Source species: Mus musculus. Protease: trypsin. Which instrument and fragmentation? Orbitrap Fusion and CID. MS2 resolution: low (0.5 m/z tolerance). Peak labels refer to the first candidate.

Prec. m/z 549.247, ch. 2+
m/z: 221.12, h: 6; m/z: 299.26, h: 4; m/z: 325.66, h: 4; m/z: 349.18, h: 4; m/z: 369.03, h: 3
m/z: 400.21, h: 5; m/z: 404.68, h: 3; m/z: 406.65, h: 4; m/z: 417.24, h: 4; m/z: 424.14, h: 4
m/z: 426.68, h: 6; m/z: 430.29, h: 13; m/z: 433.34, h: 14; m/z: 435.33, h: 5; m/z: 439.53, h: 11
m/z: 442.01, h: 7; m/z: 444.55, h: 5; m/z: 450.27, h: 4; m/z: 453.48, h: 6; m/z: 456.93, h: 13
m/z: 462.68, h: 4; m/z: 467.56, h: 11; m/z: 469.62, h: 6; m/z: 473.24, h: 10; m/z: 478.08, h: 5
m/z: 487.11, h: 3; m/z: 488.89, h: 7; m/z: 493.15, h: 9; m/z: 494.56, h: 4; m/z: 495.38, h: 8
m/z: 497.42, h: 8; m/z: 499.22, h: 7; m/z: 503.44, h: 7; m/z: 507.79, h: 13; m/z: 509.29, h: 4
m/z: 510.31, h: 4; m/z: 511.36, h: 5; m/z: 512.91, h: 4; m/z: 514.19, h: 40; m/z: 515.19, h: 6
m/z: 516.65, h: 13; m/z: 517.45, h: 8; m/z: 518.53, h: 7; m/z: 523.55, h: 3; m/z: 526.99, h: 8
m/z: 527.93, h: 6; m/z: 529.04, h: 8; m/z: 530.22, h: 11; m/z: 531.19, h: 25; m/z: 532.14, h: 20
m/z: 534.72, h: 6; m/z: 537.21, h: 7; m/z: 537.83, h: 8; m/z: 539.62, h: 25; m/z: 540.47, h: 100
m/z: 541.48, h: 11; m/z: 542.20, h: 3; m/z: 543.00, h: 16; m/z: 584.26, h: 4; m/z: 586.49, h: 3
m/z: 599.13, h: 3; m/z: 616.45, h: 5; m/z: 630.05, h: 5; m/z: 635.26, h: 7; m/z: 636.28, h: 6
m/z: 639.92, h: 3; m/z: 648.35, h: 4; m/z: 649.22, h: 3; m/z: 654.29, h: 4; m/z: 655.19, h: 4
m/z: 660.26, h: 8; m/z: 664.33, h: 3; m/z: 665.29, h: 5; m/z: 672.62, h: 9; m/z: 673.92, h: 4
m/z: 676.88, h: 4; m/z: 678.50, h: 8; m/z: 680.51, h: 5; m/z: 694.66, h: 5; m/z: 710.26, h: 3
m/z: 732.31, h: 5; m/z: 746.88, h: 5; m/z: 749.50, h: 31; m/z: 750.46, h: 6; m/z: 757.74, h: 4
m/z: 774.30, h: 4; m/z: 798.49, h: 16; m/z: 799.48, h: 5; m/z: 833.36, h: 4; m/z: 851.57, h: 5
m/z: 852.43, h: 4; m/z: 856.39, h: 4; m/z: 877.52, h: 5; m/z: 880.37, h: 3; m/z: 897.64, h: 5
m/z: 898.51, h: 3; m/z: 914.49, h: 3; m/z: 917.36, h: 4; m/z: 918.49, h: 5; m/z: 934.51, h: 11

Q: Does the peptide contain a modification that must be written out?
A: Reportable modification: yes; a heavy SILAC label on R9.

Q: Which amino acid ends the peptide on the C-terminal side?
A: Residue: arginine (R).

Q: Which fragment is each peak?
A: 433.34 is y3 | 749.50 is y6 | 877.52 is y7 | 439.53 is y7++ | 934.51 is y8 | 221.12 is b2 | 349.18 is b3 | 665.29 is b6 | 540.47 is p-H2O++ | 750.46 is y6 isotope

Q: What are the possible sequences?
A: YGQNSDFTR(+10)
Probability: 0.95

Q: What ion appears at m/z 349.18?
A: The ion at m/z 349.18 is b3, corresponding to the first 3 residues (YGQ), charge 1+.

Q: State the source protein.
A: Signal recognition particle subunit SRP72 (Srp72, F8VQC1), residues 21 to 29.

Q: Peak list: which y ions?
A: y3, y6, y7 and y8.